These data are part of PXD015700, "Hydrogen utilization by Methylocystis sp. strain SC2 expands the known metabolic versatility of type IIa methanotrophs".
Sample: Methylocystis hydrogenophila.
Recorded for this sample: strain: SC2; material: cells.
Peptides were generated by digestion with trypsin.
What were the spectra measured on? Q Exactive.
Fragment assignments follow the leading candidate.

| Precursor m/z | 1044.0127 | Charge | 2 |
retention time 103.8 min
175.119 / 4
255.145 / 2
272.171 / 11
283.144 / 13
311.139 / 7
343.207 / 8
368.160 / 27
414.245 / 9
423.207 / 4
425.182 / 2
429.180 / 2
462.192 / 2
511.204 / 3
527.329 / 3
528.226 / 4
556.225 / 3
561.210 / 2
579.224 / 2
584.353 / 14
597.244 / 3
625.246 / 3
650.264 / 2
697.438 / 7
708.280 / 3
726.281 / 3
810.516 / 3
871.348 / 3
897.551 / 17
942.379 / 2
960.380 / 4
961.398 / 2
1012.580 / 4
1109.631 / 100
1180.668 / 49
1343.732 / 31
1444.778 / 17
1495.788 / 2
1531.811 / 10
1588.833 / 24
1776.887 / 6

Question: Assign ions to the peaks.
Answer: 175.12 y1+ | 272.17 y2+ | 343.21 y3+ | 414.25 y4+ | 527.33 y5+ | 584.35 y6+ | 697.44 y7+ | 810.52 y8+ | 897.55 y9+ | 1012.58 y10+ | 1109.63 y11+ | 1180.67 y12+ | 1343.73 y13+ | 1444.78 y14+ | 1531.81 y15+ | 1588.83 y16+ | 1776.89 y18+ | 311.14 b2+ | 368.16 b3+ | 556.23 b5+ | 255.15 y2-NH3+ | 625.25 b6-H2O+ | 283.14 a2+ | 528.23 a5+

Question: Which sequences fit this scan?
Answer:
* FYGMGSTYAPDSLLGLAAPR (confidence 99%)

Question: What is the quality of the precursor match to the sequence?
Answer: m/z (calc) = 1044.0170; error = -4.1 ppm.